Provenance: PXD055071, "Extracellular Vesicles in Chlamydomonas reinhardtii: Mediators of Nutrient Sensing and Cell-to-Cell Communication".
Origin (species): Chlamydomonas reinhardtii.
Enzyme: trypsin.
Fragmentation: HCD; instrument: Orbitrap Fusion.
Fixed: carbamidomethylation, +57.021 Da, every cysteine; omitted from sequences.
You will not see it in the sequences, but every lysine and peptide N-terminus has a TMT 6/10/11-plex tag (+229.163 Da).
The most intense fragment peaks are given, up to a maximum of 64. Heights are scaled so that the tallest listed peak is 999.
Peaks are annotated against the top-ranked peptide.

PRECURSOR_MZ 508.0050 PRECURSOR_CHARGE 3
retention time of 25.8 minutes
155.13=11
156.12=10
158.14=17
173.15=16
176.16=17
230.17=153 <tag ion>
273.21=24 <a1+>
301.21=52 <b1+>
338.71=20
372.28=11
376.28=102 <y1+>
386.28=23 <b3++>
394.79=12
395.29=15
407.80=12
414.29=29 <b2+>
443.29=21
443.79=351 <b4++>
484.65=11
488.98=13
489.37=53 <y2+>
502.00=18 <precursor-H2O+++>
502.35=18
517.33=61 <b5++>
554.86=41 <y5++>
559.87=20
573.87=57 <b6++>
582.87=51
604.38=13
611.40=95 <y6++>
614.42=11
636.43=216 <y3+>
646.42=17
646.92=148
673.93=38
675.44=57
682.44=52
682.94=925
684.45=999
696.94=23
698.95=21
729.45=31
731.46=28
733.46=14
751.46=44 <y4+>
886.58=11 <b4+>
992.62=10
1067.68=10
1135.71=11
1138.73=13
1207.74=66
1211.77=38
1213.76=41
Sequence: ALKDFIK - near certain
Elemental formula: C64[13C]12H127N12[15N]3O16 | Theoretical neutral mass: 1520.9899 Da | Precursor error: +2.2 ppm | Backbone bonds with an ion: 6 of 6 | Source protein: Serine hydroxymethyltransferase (CHLRE_06g293950v5, A0A2K3DQH9) | Neutral mass: 1520.993 Da | Order not fixed by the main ion series: none